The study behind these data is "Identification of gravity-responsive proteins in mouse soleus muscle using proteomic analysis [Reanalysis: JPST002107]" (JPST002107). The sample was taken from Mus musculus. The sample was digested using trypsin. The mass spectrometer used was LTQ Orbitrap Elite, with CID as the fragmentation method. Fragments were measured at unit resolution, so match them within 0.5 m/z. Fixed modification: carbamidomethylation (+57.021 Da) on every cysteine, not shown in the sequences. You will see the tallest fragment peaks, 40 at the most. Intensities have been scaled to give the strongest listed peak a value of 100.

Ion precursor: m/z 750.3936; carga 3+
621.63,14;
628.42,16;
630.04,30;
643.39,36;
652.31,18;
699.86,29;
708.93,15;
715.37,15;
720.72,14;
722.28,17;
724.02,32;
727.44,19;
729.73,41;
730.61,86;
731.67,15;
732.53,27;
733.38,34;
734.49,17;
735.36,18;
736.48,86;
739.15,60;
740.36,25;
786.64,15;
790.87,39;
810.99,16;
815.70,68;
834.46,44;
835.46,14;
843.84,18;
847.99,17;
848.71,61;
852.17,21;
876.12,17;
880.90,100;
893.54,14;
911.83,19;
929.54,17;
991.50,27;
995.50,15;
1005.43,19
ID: no reliable match